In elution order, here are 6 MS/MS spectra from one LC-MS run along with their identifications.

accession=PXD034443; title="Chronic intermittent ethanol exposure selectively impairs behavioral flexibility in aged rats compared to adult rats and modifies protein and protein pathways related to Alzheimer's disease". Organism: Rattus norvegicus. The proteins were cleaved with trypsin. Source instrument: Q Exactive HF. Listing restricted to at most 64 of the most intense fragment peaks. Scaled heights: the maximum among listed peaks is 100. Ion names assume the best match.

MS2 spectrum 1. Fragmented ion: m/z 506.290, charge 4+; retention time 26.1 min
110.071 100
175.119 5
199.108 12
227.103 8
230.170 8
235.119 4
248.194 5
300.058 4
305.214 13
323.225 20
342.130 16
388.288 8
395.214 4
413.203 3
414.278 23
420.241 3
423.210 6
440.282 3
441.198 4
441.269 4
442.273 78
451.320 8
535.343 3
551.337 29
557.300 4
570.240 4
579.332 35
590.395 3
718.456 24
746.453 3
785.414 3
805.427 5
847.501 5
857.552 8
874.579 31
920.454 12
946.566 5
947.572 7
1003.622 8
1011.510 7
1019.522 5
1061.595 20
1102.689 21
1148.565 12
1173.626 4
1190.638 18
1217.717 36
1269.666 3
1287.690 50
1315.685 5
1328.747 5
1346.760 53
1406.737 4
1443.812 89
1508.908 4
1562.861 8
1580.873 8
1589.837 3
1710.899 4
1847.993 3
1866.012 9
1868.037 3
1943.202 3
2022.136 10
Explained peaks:
- y1+ +K(tmtpro), 451.320
- y5+, 874.579
- y6+ +E, 1003.622
- y7+ +V, 1102.689
- y8+ +D, 1217.717
- y9+ +E, 1346.760
- y10+ +P, 1443.812
- y11+ +H, 1580.873
- b1+ +(tmtpro)-H, 442.273
- b2+ +H, 579.332
- b4+ +PE, 805.427
- b5+ +D, 920.454
- b6+ +V, 1019.522
- b7+ +E, 1148.565
- y2-NH3+, 590.395
- y5-NH3+, 857.552
- y9-H2O+, 1328.747
- y11-H2O+, 1562.861
- a1+, 414.278
- a2+, 551.337
- precursor+, 2022.136
- int(PE-CO), 199.108
- int(PE), 227.103
- int(HP), 235.119
- int(PED), 342.130
- int(PEDV), 441.198
- int(PEDVE), 570.240
- immonium H, 110.071
- tag ion, 305.214
Top candidate: (tmtpro)-HHPEDVEPAVRK(tmtpro), very strong
Molecular formula: C77[13C]14H146N22[15N]4O25 | Monoisotopic mass: 2021.1304 Da | Bond coverage: 8 of 11

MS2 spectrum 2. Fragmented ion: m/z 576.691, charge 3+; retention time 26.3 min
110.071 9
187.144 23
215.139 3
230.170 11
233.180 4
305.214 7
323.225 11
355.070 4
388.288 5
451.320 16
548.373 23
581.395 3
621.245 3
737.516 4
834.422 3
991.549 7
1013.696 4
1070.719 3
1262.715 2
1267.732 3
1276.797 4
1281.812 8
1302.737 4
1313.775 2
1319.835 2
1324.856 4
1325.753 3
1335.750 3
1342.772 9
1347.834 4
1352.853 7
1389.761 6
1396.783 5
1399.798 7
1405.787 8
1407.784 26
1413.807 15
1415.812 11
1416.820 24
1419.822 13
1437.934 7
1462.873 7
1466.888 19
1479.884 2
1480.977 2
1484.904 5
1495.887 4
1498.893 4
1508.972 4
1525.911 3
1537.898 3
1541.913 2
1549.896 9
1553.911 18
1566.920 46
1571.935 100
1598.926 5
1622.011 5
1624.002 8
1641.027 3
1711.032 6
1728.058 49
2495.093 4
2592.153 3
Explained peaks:
- y7+, 991.549
- b1+ +(tmtpro)-K(tmtpro), 737.516
- b5+, 1437.934
- b6+ +A, 1508.972
- a6+, 1480.977
- precursor+, 1728.058
- tag ion, 305.214
Top candidate: (tmtpro)-K(tmtpro)K(tmtpro)GPNANS, strong
Molecular formula: C57[13C]21H133N15[15N]6O21 | Monoisotopic mass: 1727.0512 Da | Bond coverage: 3 of 7

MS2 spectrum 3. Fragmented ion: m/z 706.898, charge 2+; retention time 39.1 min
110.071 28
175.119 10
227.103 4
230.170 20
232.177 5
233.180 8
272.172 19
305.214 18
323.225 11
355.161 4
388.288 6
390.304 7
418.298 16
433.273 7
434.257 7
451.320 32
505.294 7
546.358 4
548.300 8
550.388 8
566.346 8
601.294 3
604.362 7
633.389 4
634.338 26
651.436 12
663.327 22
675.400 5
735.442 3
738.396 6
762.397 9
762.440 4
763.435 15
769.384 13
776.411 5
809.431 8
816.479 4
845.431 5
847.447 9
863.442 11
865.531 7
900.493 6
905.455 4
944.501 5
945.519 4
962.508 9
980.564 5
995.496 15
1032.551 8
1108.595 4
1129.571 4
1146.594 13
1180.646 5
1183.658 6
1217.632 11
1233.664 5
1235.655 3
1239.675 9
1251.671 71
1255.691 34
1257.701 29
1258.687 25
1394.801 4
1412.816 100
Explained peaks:
- y1+ +K(tmtpro), 451.320
- y2+ +D, 566.346
- y4+ +GD, 738.396
- y5+ +A, 809.431
- y7+ +GE, 995.496
- b1+ +(tmtpro)-I, 418.298
- b3+ +GE, 604.362
- b4+ +A, 675.400
- b6+ +GD, 847.447
- a1+, 390.304
- tag ion, 305.214
Top candidate: (tmtpro)-IGEAGDDK(tmtpro), strong
Molecular formula: C48[13C]14H103N11[15N]4O21 | Monoisotopic mass: 1411.7804 Da | Bond coverage: 5 of 7

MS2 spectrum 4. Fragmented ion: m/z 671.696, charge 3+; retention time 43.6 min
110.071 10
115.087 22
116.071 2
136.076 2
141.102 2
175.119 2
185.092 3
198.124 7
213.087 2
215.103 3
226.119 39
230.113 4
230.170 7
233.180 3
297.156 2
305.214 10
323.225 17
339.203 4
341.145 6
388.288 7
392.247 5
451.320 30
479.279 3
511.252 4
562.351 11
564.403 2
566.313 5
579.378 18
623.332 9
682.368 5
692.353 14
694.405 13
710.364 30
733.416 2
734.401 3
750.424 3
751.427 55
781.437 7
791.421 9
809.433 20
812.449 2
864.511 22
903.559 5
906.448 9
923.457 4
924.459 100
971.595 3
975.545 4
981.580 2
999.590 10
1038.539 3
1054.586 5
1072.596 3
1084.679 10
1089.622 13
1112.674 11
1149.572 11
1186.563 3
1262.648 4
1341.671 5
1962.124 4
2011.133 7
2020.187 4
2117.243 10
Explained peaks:
- y1+ +K(tmtpro), 451.320
- y2+ +Q, 579.378
- y3+ +D, 694.405
- y4+ +G, 751.427
- y5+ +L, 864.511
- y7+ +PQ, 1089.622
- b1+ +(tmtpro)-S, 392.247
- b2+ +S, 479.279
- b3+ +S, 566.313
- b4+ +G, 623.332
- b5+ +S, 710.364
- b6+ +V, 809.433
- b7+ +D, 924.459
- b9+ +PQ, 1149.572
- b10+ +L, 1262.648
- y2-NH3+, 562.351
- y4-H2O+, 733.416
- y4-NH3+, 734.401
- y6-NH3+, 975.545
- y7-NH3+, 1072.596
- b5-H2O+, 692.353
- b6-H2O+, 791.421
- b7-H2O+, 906.448
- a5+, 682.368
- a6+, 781.437
- int(DP-CO), 185.092
- int(PQ-CO), 198.124
- int(DP), 213.087
- int(VD), 215.103
- int(PQ), 226.119
- int(PQL), 339.203
- int(DPQ), 341.145
- int(PQLGD), 511.252
- tag ion, 305.214
Top candidate: (tmtpro)-SSSGSVDPQLGDQK(tmtpro), very strong
Molecular formula: C72[13C]14H143N19[15N]4O31 | Monoisotopic mass: 2012.0671 Da | Bond coverage: 12 of 13

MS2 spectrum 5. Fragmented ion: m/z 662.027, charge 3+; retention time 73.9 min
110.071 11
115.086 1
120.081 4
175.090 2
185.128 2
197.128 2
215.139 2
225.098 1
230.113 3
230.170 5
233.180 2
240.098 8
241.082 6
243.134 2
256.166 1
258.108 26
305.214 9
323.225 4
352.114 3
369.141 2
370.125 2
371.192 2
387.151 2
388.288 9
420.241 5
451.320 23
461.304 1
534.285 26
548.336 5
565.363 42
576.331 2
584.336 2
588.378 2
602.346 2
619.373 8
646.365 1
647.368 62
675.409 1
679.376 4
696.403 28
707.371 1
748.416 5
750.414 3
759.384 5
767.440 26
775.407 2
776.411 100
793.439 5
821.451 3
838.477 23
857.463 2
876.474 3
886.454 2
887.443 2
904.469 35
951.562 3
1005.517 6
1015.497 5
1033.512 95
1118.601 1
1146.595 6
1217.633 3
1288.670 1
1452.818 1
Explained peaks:
- y1+ +K(tmtpro), 451.320
- y2+ +N, 565.363
- y3+ +M, 696.403
- y4+ +A, 767.440
- y5+ +A, 838.477
- y6+ +I, 951.562
- b1+ +(tmtpro)-D, 420.241
- b2+ +N, 534.285
- b3+ +L, 647.368
- b4+ +E, 776.411
- b5+ +Q, 904.469
- b6+ +E, 1033.512
- b7+ +I, 1146.595
- b8+ +A, 1217.633
- b9+ +A, 1288.670
- y2-NH3+, 548.336
- y3-NH3+, 679.376
- y4-NH3+, 750.414
- y5-NH3+, 821.451
- b4-NH3+, 759.384
- b5-H2O+, 886.454
- b5-NH3+, 887.443
- b6-H2O+, 1015.497
- a3+, 619.373
- a4+, 748.416
- a5+, 876.474
- a6+, 1005.517
- a7+, 1118.601
- int(IA), 185.128
- int(LE-CO), 215.139
- int(EQ-CO), 230.113
- int(EQ-H2O), 240.098
- int(LE), 243.134
- int(IAA), 256.166
- int(EQ), 258.108
- int(EQE-H2O), 369.141
- int(LEQ), 371.192
- int(EQE), 387.151
- tag ion, 305.214
Top candidate: (tmtpro)-DNLEQEIAAMNK(tmtpro), very strong
Molecular formula: C72[13C]14H144N18[15N]4O28S | Monoisotopic mass: 1983.0592 Da | Bond coverage: 11 of 11

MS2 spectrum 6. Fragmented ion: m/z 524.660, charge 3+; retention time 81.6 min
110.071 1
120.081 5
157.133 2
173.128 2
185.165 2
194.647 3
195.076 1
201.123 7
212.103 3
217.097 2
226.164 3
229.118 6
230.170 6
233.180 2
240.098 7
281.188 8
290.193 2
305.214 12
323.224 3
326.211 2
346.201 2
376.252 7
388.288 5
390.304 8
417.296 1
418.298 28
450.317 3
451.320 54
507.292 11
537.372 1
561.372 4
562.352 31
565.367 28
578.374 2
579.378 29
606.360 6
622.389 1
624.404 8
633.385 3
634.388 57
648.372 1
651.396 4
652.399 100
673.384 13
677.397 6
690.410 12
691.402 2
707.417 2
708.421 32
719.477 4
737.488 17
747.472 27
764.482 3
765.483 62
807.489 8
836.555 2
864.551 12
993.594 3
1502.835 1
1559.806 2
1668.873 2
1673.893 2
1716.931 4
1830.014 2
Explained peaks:
- y1+ +K(tmtpro), 451.320
- y1++, 226.164
- y2+ +Q, 579.378
- y2++, 290.193
- y3+ +E, 708.421
- y4+ +V, 807.489
- b1+ +(tmtpro)-I, 418.298
- b2+ +F, 565.367
- b3+ +S, 652.399
- b4+ +I, 765.483
- b5+ +V, 864.551
- b6+ +E, 993.594
- y2-H2O+, 561.372
- y2-NH3+, 562.352
- y3-H2O+, 690.410
- y3-NH3++, 346.201
- b3-H2O+, 634.388
- b4-H2O+, 747.472
- a1+, 390.304
- a2+, 537.372
- a3+, 624.404
- a4+, 737.488
- a5+, 836.555
- int(SI-CO), 173.128
- int(SI), 201.123
- int(VE), 229.118
- immonium F, 120.081
- tag ion, 305.214
Top candidate: (tmtpro)-IFSIVEQK(tmtpro), very strong
Molecular formula: C61[13C]14H124N12[15N]4O19 | Monoisotopic mass: 1570.9580 Da | Bond coverage: 7 of 7